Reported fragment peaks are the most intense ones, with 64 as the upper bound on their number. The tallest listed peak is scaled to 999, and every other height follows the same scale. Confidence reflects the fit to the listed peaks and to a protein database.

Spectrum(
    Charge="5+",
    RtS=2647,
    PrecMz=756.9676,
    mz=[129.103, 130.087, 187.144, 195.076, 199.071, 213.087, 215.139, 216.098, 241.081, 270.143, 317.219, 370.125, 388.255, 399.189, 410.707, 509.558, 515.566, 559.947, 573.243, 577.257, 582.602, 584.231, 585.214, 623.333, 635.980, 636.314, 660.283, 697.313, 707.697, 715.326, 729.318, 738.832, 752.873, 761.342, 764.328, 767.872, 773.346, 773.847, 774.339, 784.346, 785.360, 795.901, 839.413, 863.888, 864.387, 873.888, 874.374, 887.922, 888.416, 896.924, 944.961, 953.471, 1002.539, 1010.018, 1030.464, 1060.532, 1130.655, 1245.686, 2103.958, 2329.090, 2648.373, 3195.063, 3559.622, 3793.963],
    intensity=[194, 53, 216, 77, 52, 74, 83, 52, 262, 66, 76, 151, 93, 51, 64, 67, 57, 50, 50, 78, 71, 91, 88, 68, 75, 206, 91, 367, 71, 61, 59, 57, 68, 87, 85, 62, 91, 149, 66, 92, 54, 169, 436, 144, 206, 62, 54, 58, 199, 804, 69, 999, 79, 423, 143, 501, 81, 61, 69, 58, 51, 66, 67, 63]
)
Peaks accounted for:
m/z 129.103: y1-H2O
m/z 130.087: y1-NH3
m/z 187.144: int TI-CO
m/z 215.139: int TI
m/z 216.098: int SQ
m/z 241.081: b2-NH3
m/z 317.219: y3
m/z 370.125: b3-NH3
m/z 388.255: y4
m/z 559.947: y15³⁺
m/z 584.231: b5-H2O
m/z 585.214: b5-NH3
m/z 623.333: y11²⁺
m/z 635.980: y17³⁺
m/z 697.313: b6-H2O
m/z 715.326: b6
m/z 729.318: b13-H2O²⁺
m/z 773.346: b14-NH3²⁺
m/z 773.847: b14-NH3²⁺ 13C
m/z 784.346: b7-H2O
m/z 795.901: y14²⁺
m/z 839.413: y15²⁺
m/z 887.922: y16-H2O²⁺
m/z 888.416: y16-NH3²⁺
m/z 896.924: y16²⁺
m/z 944.961: y17-NH3²⁺
m/z 953.471: y17²⁺
m/z 1002.539: y9
m/z 1010.018: y18²⁺
m/z 1060.532: y19²⁺
m/z 1130.655: y10
m/z 1245.686: y11
m/z 2103.958: b19
Call: QEESQISGKEEETSVTILDSSEEDKEKEEVAAVK
Certainty: fairly confident
Precursor error: +1.5 ppm
From protein: Sperm surface protein Sp17 (SPA17, Q15506)
Taxon: Homo sapiens
Observed mass: 3779.802 Da

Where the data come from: Sample organism: Homo sapiens. Protease for the digest: trypsin. MS/MS fragmentation: HCD.